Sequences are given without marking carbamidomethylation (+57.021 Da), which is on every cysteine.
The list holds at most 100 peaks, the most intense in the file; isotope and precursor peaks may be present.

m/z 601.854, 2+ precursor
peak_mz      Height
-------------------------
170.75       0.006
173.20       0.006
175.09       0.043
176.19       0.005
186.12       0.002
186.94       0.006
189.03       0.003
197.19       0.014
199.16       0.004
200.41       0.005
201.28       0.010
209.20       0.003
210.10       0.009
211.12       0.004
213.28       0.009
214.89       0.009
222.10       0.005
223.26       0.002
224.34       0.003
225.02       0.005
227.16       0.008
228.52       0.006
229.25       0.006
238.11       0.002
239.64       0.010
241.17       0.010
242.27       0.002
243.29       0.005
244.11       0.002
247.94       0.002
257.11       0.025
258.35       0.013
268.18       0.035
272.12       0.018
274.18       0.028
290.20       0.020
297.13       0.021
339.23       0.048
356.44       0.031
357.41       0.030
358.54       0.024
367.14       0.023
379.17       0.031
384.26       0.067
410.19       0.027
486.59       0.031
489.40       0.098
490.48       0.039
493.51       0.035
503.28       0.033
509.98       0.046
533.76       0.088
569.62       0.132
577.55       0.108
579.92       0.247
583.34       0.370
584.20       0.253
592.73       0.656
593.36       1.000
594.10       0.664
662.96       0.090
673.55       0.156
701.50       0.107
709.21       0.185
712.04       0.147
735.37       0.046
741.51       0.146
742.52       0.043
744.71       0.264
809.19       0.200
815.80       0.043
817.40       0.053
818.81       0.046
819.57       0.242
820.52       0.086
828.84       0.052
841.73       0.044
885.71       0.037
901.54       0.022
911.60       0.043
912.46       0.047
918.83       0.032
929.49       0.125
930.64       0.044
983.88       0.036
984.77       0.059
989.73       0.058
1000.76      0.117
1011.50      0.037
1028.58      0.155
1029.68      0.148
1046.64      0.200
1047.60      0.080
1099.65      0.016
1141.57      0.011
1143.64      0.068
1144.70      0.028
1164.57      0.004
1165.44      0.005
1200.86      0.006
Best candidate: RGAVPLFSTVR, very high
Modifications: none
Cleavages seen: 6 of 10
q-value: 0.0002
Measured neutral mass: 1201.693 Da
Order not shown by the fragments: A3-V4, P5-F7, S8-T9
Peak annotations: 175.09: y1, 268.18: b3-NH3, 274.18: y2, 367.14: b4-NH3, 384.26: b4, 592.73: parent-H2O(2+), 741.51: b7, 742.52: b7 13C, 819.57: y7, 820.52: y7 13C, 911.60: b9-H2O, 912.46: b9-NH3, 929.49: b9, 930.64: b9 13C, 989.73: y9, 1011.50: b10-NH3, 1028.58: b10, 1046.64: y10, 1047.60: y10 13C

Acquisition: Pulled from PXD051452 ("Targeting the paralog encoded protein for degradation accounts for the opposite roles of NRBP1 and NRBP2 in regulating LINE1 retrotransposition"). Taxon: Homo sapiens. Sample conditions: strain: MCF-7; material: cells; extract: immunoprecipitate, in-gel trypsin digest. Proteolytic enzyme: trypsin. Fragment tolerance: 0.5 m/z.